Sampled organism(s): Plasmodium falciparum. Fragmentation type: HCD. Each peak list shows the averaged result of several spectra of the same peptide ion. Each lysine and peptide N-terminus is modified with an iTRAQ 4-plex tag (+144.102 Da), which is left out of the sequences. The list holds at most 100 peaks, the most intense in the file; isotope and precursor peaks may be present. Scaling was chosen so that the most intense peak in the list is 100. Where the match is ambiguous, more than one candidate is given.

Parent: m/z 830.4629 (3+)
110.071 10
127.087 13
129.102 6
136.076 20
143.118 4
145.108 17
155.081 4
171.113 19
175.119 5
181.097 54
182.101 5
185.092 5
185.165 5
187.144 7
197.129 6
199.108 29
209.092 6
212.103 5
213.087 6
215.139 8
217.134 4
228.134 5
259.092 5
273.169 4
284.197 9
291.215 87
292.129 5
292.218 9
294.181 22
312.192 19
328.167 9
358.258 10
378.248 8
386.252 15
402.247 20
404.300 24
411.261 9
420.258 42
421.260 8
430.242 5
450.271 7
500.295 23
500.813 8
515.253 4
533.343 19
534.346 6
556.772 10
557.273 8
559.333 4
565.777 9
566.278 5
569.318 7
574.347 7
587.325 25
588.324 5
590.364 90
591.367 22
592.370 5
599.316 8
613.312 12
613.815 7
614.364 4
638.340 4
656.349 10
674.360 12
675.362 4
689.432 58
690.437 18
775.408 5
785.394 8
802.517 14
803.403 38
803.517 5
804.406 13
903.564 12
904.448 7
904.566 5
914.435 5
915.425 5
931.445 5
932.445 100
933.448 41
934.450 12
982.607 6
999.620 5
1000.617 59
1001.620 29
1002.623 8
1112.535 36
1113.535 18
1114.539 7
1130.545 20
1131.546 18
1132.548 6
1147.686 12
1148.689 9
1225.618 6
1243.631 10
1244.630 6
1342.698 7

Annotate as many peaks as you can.
932.445 → b8
590.364 → y4
291.215 → y1
1000.617 → y8
689.432 → y5
181.097 → int. PT-18
420.258 → y2
933.448 → b8 13C
803.403 → b7
1112.535 → b10-18
1001.620 → y8 13C
199.108 → int. PT
587.325 → b5
500.295 → b4
591.367 → y4 13C
294.181 → int. PTI-18
1130.545 → b10
402.247 → y2-18
533.343 → y3
312.192 → int. PTI
171.113 → int. GI
690.437 → y5 13C
1113.535 → b10-18 13C
1131.546 → b10 13C
145.108 → cleaved tag
386.252 → b3
802.517 → y6
804.406 → b7 13C
903.564 → y7
674.360 → b6
934.450 → b8 13C2
1147.686 → y9
1243.631 → b11
656.349 → b6-18
358.258 → a3
411.261 → int. PTIV
1148.689 → y9 13C
292.218 → y1 13C
421.260 → y2 13C
215.139 → int. TI
1002.623 → y8 13C2
785.394 → b7-18
500.813 → y8^2
569.318 → b5-18
1342.698 → b12
904.448 → a8
574.347 → y9^2
187.144 → int. TI-28
1114.539 → b10-18 13C2
197.129 → int. TI-18
1244.630 → b11 13C
1225.618 → b11-18
982.607 → y8-18
534.346 → y3 13C
1132.548 → b10 13C2
228.134 → int. IN
588.324 → b5 13C
592.370 → y4 13C2
914.435 → b8-18
182.101 → int. PT-18 13C
904.566 → y7 13C
803.517 → y6 13C
259.092 → int. EE
915.425 → b8-17
775.408 → a7
273.169 → b2
675.362 → b6 13C
559.333 → a5
143.118 → int. GI-28

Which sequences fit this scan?
AGINSSEEPTIVFPTIVGIEK (confident, 99%)

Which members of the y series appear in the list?
y1, y2, y3, y4, y5, y6, y7, y8 and y9.

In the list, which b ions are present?
b2, b3, b4, b5, b6, b7, b8, b10, b11 and b12.

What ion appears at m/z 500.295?
The peak at m/z 500.295 is the ion b4, which here means the first 4 residues (AGIN), charge 1+.